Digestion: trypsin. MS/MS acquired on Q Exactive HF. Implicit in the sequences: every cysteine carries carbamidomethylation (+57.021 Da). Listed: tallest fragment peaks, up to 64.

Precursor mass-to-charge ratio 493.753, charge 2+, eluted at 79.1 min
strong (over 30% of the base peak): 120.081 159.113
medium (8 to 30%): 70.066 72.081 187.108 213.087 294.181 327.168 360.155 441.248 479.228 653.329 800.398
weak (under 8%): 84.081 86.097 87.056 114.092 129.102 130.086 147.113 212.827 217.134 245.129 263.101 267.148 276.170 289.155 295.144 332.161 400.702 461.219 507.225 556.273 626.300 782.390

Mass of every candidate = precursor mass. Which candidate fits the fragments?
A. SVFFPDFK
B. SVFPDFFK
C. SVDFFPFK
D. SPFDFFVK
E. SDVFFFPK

Answer: B

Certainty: confident
What each peak is:
147.113  y(1)
294.181  y(2)
441.248  y(3)
556.273  y(4)
653.329  y(5)
327.168  y(5)++
800.398  y(6)
400.702  y(6)++
187.108  b(2)
129.102  y(1)-H2O
130.086  y(1)-NH3
276.170  y(2)-H2O
782.390  y(6)-H2O
159.113  a(2)
213.087  int. PD
217.134  int. FP-CO
245.129  int. FP
263.101  int. DF
267.148  int. FF-CO
295.144  int. FF
360.155  int. FPD
507.225  int. FPDF
70.066  imm. P
72.081  imm. V
84.081  imm. K-NH3
120.081  imm. F